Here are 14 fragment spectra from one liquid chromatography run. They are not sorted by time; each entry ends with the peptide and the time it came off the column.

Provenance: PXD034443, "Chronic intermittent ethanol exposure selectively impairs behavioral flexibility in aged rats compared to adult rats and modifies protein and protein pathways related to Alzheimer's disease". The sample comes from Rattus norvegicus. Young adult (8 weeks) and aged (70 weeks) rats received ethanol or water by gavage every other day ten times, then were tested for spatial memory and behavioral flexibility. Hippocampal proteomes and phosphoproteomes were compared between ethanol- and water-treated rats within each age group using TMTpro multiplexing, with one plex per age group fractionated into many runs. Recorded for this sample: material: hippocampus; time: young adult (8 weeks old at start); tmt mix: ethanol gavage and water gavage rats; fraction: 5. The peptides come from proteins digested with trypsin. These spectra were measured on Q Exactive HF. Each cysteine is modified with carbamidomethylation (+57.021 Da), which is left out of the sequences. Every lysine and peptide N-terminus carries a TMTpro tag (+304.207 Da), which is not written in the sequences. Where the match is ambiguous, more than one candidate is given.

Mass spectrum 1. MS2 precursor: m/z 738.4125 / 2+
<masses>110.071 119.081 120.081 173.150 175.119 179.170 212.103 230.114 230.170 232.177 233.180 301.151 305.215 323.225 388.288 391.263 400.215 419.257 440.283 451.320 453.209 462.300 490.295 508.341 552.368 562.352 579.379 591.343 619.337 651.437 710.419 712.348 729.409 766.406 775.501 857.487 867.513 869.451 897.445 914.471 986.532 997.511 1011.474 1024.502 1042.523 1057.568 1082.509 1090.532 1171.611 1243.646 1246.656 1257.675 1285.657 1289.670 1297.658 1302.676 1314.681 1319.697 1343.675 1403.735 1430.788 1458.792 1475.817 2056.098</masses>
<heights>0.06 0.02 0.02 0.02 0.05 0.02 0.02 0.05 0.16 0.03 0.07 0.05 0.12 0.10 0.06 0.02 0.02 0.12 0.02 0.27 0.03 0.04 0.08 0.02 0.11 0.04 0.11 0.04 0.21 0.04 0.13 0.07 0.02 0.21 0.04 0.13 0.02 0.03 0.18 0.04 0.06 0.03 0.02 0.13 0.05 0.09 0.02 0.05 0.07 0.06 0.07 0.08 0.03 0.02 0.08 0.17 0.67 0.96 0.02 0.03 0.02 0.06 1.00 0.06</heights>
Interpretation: NAEFMQK
Confidence in the match: 99%
Assigned peaks: 120.081 = F immonium, 305.215 = intact tag, 391.263 = a1, 419.257 = b1, 451.320 = y1, 462.300 = a2, 490.295 = b2, 562.352 = y2-NH3, 579.379 = y2, 591.343 = a3, 619.337 = b3, 710.419 = y3, 729.409 = parent-H2O(2+), 766.406 = b4, 857.487 = y4, 869.451 = a5, 897.445 = b5, 986.532 = y5, 1057.568 = y6, 1475.817 = parent
Retention time: 58.2 min

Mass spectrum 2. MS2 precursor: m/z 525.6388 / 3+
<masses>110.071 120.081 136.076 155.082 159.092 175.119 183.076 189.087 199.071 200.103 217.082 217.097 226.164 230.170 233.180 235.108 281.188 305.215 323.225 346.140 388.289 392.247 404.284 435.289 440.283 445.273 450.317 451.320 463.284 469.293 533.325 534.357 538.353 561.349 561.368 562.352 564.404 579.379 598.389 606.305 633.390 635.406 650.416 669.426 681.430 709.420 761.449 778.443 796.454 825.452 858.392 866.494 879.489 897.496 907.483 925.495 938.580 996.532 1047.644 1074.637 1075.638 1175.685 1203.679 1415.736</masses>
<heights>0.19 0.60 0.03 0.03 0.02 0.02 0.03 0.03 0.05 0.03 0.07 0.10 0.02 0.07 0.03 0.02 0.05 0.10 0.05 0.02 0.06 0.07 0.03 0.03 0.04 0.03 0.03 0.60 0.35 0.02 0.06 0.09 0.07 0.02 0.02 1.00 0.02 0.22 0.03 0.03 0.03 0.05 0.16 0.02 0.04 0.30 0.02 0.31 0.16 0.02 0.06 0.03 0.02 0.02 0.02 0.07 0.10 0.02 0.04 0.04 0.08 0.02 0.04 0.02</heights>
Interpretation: SAVFSEAQK
Confidence in the match: 99%
Assigned peaks: 120.081 = F immonium, 189.087 = SE-CO internal, 199.071 = SE-H2O internal, 200.103 = AQ internal, 217.082 = SE internal, 217.097 = FS-H2O internal, 226.164 = y1(2+), 235.108 = FS internal, 305.215 = intact tag, 392.247 = b1, 435.289 = a2, 445.273 = b2-H2O, 451.320 = y1, 463.284 = b2, 534.357 = a3, 561.368 = y2-H2O, 562.352 = b3, 579.379 = y2, 633.390 = y3-NH3, 650.416 = y3, 681.430 = a4, 709.420 = b4, 761.449 = y4-H2O, 778.443 = b5-H2O, 796.454 = b5, 866.494 = y5, 897.496 = a6, 907.483 = b6-H2O, 925.495 = b6, 996.532 = b7
Retention time: 59.4 min

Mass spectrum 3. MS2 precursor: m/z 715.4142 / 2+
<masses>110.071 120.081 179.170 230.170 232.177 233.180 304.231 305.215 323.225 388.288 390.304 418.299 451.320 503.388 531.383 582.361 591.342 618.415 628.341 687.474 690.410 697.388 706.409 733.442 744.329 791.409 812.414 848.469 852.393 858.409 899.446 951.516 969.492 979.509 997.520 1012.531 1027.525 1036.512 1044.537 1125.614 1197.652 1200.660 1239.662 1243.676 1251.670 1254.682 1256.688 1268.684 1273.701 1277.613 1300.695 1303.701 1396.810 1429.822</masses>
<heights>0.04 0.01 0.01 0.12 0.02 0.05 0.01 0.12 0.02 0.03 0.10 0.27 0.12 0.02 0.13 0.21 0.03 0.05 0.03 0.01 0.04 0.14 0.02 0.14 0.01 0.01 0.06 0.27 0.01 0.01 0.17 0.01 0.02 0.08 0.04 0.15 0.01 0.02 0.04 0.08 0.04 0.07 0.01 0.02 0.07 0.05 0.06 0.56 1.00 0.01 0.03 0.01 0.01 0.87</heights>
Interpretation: LLSDDMK
Confidence in the match: 99%
Assigned peaks: 305.215 = intact tag, 390.304 = a1, 418.299 = b1, 451.320 = y1, 503.388 = a2, 531.383 = b2, 582.361 = y2, 618.415 = b3, 697.388 = y3, 706.409 = parent-H2O(2+), 733.442 = b4, 812.414 = y4, 848.469 = b5, 899.446 = y5, 951.516 = a6, 979.509 = b6, 1012.531 = y6, 1429.822 = parent
Retention time: 73.9 min

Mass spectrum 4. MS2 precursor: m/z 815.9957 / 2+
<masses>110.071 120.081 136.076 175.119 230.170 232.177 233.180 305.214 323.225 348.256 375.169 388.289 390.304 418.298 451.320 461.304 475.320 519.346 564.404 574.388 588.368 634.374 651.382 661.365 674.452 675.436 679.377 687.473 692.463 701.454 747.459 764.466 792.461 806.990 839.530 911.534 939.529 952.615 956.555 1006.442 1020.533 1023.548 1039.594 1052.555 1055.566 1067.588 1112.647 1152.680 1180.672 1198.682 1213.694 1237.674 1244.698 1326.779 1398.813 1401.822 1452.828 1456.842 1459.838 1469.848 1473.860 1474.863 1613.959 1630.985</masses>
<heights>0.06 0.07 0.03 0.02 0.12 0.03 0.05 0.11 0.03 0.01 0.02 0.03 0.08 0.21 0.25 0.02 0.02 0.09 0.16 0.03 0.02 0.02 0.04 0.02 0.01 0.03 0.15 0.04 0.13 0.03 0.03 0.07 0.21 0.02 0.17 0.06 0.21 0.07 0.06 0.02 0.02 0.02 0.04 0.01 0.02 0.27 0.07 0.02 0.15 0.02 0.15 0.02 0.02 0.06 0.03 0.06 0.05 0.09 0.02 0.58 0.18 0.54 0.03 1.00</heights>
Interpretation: LTCLFQLK
Confidence in the match: 99%
Assigned peaks: 120.081 = F immonium, 305.214 = intact tag, 375.169 = TCL internal, 390.304 = a1, 418.298 = b1, 451.320 = y1, 519.346 = b2, 564.404 = y2, 651.382 = a3, 661.365 = b3-H2O, 674.452 = y3-H2O, 675.436 = y3-NH3, 679.377 = b3, 692.463 = y3, 764.466 = a4, 792.461 = b4, 806.990 = parent-H2O(2+), 839.530 = y4, 911.534 = a5, 939.529 = b5, 952.615 = y5, 1039.594 = a6, 1067.588 = b6, 1112.647 = y6, 1152.680 = a7, 1180.672 = b7, 1213.694 = y7, 1630.985 = parent
Retention time: 99.6 min

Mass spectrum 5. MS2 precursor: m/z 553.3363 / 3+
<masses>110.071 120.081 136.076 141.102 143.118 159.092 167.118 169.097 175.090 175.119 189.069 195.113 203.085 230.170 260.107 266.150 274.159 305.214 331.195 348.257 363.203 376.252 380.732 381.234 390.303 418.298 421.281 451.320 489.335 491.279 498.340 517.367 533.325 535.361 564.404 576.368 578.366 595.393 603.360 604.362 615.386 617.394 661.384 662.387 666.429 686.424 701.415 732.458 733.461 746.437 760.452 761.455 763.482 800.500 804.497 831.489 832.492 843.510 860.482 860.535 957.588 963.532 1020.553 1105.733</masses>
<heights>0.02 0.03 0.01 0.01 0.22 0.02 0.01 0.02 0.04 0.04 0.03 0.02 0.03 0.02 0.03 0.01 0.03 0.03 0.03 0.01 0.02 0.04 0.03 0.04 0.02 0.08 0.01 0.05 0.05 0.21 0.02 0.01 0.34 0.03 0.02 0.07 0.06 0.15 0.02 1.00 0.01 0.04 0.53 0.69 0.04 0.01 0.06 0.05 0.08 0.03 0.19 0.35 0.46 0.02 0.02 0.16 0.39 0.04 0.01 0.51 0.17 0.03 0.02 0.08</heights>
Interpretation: LDAPPPPAPPLLR
Confidence in the match: 99%
Assigned peaks: 141.102 = AP-CO internal, 167.118 = PP-CO internal, 169.097 = AP internal, 175.119 = y1, 195.113 = PP internal, 266.150 = APP internal, 305.214 = intact tag, 363.203 = APPP internal, 390.303 = a1, 418.298 = b1, 421.281 = PPLL internal, 498.340 = y4, 533.325 = b2, 576.368 = a3, 578.366 = y5-NH3, 595.393 = y5, 604.362 = b3, 666.429 = y6, 701.415 = b4, 763.482 = y7, 843.510 = y8-NH3, 860.535 = y8, 957.588 = y9
Retention time: 88.6 min

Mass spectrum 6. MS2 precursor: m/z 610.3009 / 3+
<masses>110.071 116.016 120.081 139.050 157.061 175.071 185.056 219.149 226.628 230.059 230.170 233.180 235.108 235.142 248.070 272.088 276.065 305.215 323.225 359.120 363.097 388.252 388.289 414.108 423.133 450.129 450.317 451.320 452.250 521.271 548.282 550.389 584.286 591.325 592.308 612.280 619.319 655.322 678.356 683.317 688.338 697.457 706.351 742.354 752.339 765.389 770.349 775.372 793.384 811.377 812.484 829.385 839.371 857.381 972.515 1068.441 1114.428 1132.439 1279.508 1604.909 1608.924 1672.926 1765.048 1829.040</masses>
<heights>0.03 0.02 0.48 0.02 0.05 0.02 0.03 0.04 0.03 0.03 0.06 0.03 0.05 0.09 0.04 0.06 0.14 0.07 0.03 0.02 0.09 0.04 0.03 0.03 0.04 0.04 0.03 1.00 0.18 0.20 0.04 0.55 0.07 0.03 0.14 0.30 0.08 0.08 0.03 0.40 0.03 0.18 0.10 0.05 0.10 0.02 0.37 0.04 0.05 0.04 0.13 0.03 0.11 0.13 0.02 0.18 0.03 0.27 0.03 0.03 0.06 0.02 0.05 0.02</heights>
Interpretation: M(ox)CASSCDFVK
Confidence in the match: 99%
Assigned peaks: 120.081 = F immonium, 157.061 = SS-H2O internal, 175.071 = SS internal, 230.059 = SC-H2O internal, 248.070 = SC internal, 276.065 = CD internal, 305.215 = intact tag, 363.097 = SCD internal, 423.133 = CDF internal, 450.129 = SSCD internal, 451.320 = y1, 452.250 = b1, 521.271 = y6-H2O(2+), 548.282 = b2-CH4SO, 550.389 = y2, 584.286 = a2, 612.280 = b2, 619.319 = b3-CH4SO, 655.322 = a3, 683.317 = b3, 697.457 = y3, 706.351 = b4-CH4SO, 742.354 = a4, 752.339 = b4-H2O, 770.349 = b4, 793.384 = b5-CH4SO, 812.484 = y4, 829.385 = a5, 839.371 = b5-H2O, 857.381 = b5, 972.515 = y5, 1068.441 = b7-CH4SO, 1114.428 = b7-H2O, 1132.439 = b7, 1279.508 = b8
Retention time: 55.7 min

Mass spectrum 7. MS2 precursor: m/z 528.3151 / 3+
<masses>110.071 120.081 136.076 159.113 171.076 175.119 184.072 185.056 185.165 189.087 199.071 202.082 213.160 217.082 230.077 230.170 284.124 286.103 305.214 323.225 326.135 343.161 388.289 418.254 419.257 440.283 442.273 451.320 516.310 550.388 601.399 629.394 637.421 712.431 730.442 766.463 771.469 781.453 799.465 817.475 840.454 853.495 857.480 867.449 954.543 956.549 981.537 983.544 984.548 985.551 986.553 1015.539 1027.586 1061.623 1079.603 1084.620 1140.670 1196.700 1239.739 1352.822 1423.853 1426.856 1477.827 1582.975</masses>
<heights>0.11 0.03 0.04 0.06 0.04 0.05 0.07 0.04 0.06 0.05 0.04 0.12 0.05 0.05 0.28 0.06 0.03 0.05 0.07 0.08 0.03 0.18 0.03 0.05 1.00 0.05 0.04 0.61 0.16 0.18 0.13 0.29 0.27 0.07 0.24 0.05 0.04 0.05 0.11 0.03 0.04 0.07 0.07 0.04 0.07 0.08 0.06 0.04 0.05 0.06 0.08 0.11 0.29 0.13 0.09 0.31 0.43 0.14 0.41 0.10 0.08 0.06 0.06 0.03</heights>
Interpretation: NPLTSESVK
Confidence in the match: 99%
Assigned peaks: 171.076 = TS-H2O internal, 189.087 = TS internal, 199.071 = SE-H2O internal, 217.082 = SE internal, 305.214 = intact tag, 419.257 = b1, 451.320 = y1, 516.310 = b2, 550.388 = y2, 601.399 = a3, 629.394 = b3, 637.421 = y3, 712.431 = b4-H2O, 730.442 = b4, 766.463 = y4, 799.465 = b5-H2O, 817.475 = b5, 853.495 = y5, 954.543 = y6, 1015.539 = b7-H2O
Retention time: 61.1 min

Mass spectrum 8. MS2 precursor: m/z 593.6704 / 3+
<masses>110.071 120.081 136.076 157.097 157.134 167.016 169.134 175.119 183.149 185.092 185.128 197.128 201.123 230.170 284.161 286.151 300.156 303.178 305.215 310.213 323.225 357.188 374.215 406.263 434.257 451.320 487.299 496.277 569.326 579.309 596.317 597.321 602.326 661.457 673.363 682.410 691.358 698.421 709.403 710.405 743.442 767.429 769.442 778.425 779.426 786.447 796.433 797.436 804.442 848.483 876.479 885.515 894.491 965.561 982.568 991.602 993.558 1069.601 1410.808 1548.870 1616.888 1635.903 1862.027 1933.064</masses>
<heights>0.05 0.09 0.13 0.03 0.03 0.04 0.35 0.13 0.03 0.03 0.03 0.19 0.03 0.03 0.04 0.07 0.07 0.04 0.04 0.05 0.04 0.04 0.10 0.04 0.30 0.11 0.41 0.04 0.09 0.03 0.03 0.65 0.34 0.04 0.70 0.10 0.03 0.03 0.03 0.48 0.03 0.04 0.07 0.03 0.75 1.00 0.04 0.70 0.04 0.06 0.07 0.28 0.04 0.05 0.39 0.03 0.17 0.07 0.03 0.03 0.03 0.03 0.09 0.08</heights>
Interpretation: EYLSPVLADLAQR
Confidence in the match: 99%
Assigned peaks: 136.076 = Y immonium, 157.097 = SP-CO internal, 157.134 = LA-CO internal, 169.134 = PV-CO internal, 175.119 = y1, 185.092 = SP internal, 185.128 = LA internal, 197.128 = PV internal, 201.123 = LS internal, 284.161 = SPV internal, 286.151 = y2-NH3, 300.156 = LAD internal, 303.178 = y2, 305.215 = intact tag, 310.213 = PVL internal, 357.188 = y3-NH3, 374.215 = y3, 406.263 = a1, 434.257 = b1, 487.299 = y4, 496.277 = PVLAD internal, 569.326 = a2, 579.309 = b2-H2O, 597.321 = b2, 602.326 = y5, 673.363 = y6, 682.410 = a3, 710.405 = b3, 769.442 = a4, 779.426 = b4-H2O, 786.447 = y7, 797.436 = b4, 876.479 = b5-H2O, 885.515 = y8, 894.491 = b5, 965.561 = a6, 982.568 = y9, 993.558 = b6, 1069.601 = y10
Retention time: 96.7 min

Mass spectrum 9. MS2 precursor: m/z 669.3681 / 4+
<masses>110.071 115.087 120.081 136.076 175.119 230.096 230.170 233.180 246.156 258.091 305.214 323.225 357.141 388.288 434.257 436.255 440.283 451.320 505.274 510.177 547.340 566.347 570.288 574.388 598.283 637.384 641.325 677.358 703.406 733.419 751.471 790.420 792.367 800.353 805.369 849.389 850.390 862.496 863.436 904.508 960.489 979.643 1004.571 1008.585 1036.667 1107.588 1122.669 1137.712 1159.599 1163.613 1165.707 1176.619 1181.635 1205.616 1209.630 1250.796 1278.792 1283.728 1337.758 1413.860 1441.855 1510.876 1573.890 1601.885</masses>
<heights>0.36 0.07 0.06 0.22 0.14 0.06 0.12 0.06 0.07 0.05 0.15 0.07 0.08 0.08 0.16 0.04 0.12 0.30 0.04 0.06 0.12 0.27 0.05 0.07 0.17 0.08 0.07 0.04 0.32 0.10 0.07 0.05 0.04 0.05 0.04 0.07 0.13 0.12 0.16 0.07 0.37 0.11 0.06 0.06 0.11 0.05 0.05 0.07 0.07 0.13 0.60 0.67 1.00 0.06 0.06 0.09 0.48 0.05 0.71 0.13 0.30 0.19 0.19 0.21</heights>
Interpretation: ELKGELYCLPCHDK
Confidence in the match: 99%
Assigned peaks: 110.071 = H immonium, 136.076 = Y immonium, 305.214 = intact tag, 434.257 = b1, 451.320 = y1, 510.177 = PCHD internal, 547.340 = b2, 566.347 = y2, 703.406 = y3, 863.436 = y4, 960.489 = y5, 979.643 = b3, 1036.667 = b4, 1137.712 = a5, 1165.707 = b5, 1250.796 = a6, 1278.792 = b6, 1413.860 = a7, 1441.855 = b7, 1573.890 = a8, 1601.885 = b8
Retention time: 66.6 min

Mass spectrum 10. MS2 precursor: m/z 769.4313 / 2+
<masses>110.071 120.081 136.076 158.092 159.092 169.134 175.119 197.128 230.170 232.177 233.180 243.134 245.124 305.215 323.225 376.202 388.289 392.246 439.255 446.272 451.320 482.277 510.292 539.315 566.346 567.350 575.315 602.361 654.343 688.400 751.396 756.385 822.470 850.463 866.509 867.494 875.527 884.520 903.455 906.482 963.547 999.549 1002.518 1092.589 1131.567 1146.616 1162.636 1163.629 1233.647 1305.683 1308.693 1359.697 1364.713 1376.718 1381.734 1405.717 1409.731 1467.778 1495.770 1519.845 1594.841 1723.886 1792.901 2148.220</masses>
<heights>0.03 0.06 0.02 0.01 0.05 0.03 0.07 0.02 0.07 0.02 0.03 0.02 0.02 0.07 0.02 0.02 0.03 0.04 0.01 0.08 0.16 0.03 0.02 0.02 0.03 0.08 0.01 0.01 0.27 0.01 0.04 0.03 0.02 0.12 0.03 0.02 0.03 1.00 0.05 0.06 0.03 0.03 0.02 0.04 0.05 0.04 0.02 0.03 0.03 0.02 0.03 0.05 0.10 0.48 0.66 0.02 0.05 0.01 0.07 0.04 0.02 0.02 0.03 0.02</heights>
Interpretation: SFDPVLEALSR
Confidence in the match: 99%
Assigned peaks: 120.081 = F immonium, 158.092 = y1-NH3, 169.134 = PV-CO internal, 175.119 = y1, 197.128 = PV internal, 243.134 = LE internal, 245.124 = y2-NH3, 305.215 = intact tag, 392.246 = b1, 439.255 = PVLE internal, 446.272 = y4, 510.292 = PVLEA internal, 539.315 = b2, 575.315 = y5, 654.343 = b3, 688.400 = y6, 751.396 = b4, 822.470 = a5, 850.463 = b5, 866.509 = y8-H2O, 867.494 = y8-NH3, 884.520 = y8, 963.547 = b6, 999.549 = y9, 1092.589 = b7, 1146.616 = y10, 1163.629 = b8
Retention time: 96.8 min

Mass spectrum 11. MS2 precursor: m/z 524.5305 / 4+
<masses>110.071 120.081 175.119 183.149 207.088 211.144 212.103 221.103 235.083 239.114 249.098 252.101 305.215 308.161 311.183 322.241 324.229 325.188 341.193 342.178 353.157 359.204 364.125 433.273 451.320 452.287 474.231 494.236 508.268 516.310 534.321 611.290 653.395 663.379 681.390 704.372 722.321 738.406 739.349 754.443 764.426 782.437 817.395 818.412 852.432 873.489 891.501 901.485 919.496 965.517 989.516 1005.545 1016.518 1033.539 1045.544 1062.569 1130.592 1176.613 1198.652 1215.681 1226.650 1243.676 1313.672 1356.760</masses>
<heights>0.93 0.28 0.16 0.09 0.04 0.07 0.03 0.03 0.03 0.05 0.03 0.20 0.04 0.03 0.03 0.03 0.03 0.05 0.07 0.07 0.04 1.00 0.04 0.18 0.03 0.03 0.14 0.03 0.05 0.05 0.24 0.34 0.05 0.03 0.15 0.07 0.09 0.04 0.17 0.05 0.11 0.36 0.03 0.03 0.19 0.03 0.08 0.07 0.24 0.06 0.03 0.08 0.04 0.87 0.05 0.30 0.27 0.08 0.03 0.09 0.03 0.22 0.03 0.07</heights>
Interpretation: QTFTHNPLLQHDPSR
Confidence in the match: 99%
Assigned peaks: 110.071 = H immonium, 120.081 = F immonium, 175.119 = y1, 183.149 = PL-CO internal, 211.144 = PL internal, 212.103 = NP internal, 221.103 = TH-H2O internal, 239.114 = TH internal, 305.215 = intact tag, 324.229 = PLL internal, 325.188 = NPL internal, 341.193 = y3-H2O, 342.178 = y3-NH3, 353.157 = THN internal, 359.204 = y3, 433.273 = b1, 452.287 = PLLQ internal, 474.231 = y4, 494.236 = LQHD internal, 508.268 = b6-H2O(2+), 516.310 = b2-H2O, 534.321 = b2, 611.290 = y5, 653.395 = a3, 663.379 = b3-H2O, 681.390 = b3, 704.372 = PLLQHD internal, 722.321 = y6-NH3, 739.349 = y6, 754.443 = a4, 764.426 = b4-H2O, 782.437 = b4, 852.432 = y7, 891.501 = a5, 901.485 = b5-H2O, 919.496 = b5, 965.517 = y8, 1005.545 = a6, 1016.518 = b6-NH3, 1033.539 = b6, 1045.544 = y9-NH3, 1062.569 = y9, 1130.592 = b7, 1176.613 = y10, 1215.681 = a8, 1226.650 = b8-NH3, 1243.676 = b8, 1313.672 = y11, 1356.760 = b9
Retention time: 47.4 min

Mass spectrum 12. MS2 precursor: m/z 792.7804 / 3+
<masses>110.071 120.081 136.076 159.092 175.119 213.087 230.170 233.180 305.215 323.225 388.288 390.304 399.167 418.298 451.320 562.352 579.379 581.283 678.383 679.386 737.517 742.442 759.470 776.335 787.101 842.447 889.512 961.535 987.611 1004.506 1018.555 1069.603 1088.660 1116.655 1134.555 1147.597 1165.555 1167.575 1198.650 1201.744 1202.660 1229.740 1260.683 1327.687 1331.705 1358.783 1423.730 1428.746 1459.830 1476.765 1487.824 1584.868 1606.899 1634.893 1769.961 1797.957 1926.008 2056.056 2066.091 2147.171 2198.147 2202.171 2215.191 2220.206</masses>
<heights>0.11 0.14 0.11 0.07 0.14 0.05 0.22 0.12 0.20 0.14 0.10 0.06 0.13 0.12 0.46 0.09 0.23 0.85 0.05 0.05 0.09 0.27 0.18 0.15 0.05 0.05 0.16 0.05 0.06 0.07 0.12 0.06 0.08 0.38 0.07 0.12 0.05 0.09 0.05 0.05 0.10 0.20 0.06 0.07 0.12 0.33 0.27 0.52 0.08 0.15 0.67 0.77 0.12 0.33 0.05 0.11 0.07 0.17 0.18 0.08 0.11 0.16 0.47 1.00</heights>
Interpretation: KYSEIEEFYQK
Confidence in the match: 99%
Assigned peaks: 120.081 = F immonium, 136.076 = Y immonium, 305.215 = intact tag, 451.320 = y1, 562.352 = y2-NH3, 579.379 = y2, 737.517 = b1, 742.442 = y3, 787.101 = parent-NH3(3+), 889.512 = y4, 987.611 = b3, 1018.555 = y5, 1088.660 = a4, 1116.655 = b4, 1147.597 = y6, 1201.744 = a5, 1229.740 = b5, 1260.683 = y7, 1358.783 = b6, 1459.830 = a7, 1476.765 = y9, 1487.824 = b7, 1606.899 = a8, 1634.893 = b8, 1769.961 = a9, 1797.957 = b9, 1926.008 = b10
Retention time: 76.0 min

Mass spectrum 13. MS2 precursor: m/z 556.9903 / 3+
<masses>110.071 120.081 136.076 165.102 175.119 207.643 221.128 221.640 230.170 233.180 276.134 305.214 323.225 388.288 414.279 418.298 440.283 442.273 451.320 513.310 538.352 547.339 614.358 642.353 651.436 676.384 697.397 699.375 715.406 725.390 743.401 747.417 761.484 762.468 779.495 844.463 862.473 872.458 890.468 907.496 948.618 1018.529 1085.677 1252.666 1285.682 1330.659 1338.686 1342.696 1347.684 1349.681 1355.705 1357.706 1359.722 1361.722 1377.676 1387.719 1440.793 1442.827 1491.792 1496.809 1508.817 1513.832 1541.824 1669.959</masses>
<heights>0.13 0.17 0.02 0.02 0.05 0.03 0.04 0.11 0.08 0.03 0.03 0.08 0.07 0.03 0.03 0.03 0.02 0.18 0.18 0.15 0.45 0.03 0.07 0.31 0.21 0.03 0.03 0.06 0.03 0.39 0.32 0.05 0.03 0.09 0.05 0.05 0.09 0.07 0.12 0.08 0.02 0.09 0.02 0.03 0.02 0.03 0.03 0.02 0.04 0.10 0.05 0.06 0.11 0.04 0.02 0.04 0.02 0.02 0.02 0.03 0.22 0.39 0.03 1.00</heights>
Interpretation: HAETFQISK
Confidence in the match: 99%
Assigned peaks: 110.071 = H immonium, 120.081 = F immonium, 221.640 = b1(2+), 276.134 = FQ internal, 305.214 = intact tag, 414.279 = a1, 442.273 = b1, 451.320 = y1, 513.310 = b2, 538.352 = y2, 642.353 = b3, 651.436 = y3, 715.406 = a4, 725.390 = b4-H2O, 743.401 = b4, 761.484 = y4-H2O, 762.468 = y4-NH3, 779.495 = y4, 862.473 = a5, 872.458 = b5-H2O, 890.468 = b5, 1018.529 = b6
Retention time: 51.8 min

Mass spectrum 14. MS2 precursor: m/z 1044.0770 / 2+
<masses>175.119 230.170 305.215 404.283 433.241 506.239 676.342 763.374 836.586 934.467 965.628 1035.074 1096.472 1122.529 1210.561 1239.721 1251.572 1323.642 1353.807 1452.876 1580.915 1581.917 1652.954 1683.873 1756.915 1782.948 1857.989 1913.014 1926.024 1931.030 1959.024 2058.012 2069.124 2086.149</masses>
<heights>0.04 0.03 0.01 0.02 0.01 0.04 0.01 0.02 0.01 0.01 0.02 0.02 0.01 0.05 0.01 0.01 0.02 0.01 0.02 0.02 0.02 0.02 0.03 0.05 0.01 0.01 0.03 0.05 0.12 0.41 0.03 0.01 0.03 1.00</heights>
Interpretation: VKEGMSIVEAMER
Confidence in the match: 99%
Assigned peaks: 175.119 = y1, 305.215 = intact tag, 404.283 = b1, 506.239 = y4, 836.586 = b2, 934.467 = y8, 965.628 = b3, 1035.074 = parent-H2O(2+), 1122.529 = y10, 1251.572 = y11, 1353.807 = b7, 1452.876 = b8, 1581.917 = b9, 1652.954 = b10, 1683.873 = y12
Retention time: 81.6 min